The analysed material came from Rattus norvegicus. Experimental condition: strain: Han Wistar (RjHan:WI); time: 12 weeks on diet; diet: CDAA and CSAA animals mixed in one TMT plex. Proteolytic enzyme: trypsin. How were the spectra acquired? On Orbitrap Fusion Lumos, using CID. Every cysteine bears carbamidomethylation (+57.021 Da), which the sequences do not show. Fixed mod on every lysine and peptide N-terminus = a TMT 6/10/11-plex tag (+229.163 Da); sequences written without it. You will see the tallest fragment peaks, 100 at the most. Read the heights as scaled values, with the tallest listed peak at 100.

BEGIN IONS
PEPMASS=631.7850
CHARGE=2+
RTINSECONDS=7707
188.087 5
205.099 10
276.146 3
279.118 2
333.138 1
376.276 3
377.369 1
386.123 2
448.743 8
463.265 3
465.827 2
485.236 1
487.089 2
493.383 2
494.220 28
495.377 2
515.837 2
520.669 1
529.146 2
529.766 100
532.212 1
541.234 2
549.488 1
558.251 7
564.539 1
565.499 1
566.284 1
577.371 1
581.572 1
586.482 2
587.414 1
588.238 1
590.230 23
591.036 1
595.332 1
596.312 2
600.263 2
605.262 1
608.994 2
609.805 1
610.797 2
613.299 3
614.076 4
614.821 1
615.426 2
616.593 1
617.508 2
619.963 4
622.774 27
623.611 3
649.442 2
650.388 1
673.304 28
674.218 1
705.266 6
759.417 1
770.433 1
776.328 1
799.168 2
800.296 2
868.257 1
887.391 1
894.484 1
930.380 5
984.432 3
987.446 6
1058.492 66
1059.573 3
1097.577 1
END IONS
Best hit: QEADPCGAW (prob. 99%)
Calculated monoisotopic mass: 1261.5600 Da; Precursor mass error: -3.6 ppm; Bond coverage: 5 of 8; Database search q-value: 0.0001; Species: Rattus norvegicus; Termini: one end was not made by the enzyme
Ion assignments: 1058.492 [b8], 622.774 [parent-H2O++], 590.230 [y5], 205.099 [y1], 987.446 [b7], 705.266 [y6], 276.146 [y2], 776.328 [y7]